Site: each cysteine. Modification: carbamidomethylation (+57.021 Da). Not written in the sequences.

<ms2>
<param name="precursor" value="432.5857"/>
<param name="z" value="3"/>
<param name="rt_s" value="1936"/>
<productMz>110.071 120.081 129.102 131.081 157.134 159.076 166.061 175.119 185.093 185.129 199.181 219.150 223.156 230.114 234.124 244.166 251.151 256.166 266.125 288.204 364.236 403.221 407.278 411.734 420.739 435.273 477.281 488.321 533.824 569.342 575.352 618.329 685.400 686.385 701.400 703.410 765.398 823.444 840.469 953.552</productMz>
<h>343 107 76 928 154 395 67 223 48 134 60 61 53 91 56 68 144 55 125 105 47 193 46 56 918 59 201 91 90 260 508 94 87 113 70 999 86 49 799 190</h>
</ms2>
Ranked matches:
1. SAALIHQSTLVR - 99%
Modified residues: none; Molecular formula: C56H98N18O17; Theoretical neutral mass: 1294.7357 Da; Protein match: Ribosomal protein RPL9 (RPL9, A0A125YRM2); Protein positions: 156-167; Order not shown by the fragments: S1-A2, T9-V11
Matched peaks: y6 = 703.410; a2 = 131.081; y7²⁺ = 420.739; y7 = 840.469; y5 = 575.352; b2 = 159.076; immonium H = 110.071; y10²⁺ = 569.342; y1 = 175.119; y8²⁺ = 477.281; y8 = 953.552; internal AL-CO = 157.134; internal IH = 251.151; internal AL = 185.129; internal HQ = 266.125; y6-NH3 = 686.385; y4 = 488.321; b3 = 230.114; y9²⁺ = 533.824; y6-H2O = 685.400; internal ALIH = 435.273; y7-H2O²⁺ = 411.734; internal AAL = 256.166; internal IH-CO = 223.156; y7-NH3 = 823.444; internal LIH = 364.236

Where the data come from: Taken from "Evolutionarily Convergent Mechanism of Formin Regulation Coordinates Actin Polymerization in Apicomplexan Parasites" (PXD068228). The biological source of the sample is Toxoplasma gondii ME49. Recorded for this sample: strain: ME49; extract: in-gel tryptic digest. Proteolysis was carried out with trypsin. The spectra were recorded on Orbitrap Eclipse.